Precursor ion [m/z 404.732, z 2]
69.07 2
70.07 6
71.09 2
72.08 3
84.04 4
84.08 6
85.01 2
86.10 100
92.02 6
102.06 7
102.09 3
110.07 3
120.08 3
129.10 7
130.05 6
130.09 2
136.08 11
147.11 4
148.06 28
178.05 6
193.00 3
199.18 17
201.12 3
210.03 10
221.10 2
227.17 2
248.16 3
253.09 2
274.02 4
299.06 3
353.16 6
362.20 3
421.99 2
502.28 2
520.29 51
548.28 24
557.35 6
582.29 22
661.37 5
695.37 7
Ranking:
* IIGYNTK	98%
Formula: C37H61N9O11
Calculated monoisotopic mass: 807.4491 Da
Cleavages seen: 5 of 6
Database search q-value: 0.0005
Order not fixed by the main ion series: G3-Y4
Identified fragments: 84.08 -> Imm-K-NH3 | 86.10 -> Imm-L/I | 129.10 -> y1-H2O+ | 130.09 -> y1-NH3+ | 136.08 -> Imm-Y | 147.11 -> y1+ | 199.18 -> a2+ | 227.17 -> b2+ | 248.16 -> y2+ | 362.20 -> y3+ | 582.29 -> y5+ | 695.37 -> y6+

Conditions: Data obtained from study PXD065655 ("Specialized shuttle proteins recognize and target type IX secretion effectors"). Taxonomy: Flavobacterium johnsoniae. Sample conditions: strain: CJ1827 (streptomycin-resistant derivative of ATCC 17061); material: cell lysate; medium: Casitone Yeast Extract (CYE); extract: anti-GFP co-immunoprecipitation after DSSO cross-linking. Cleavage enzyme: trypsin. Instrument for these spectra: Q Exactive Plus. The peak lists were processed by MaxQuant, which moves fragments of known charge to their 1+ m/z.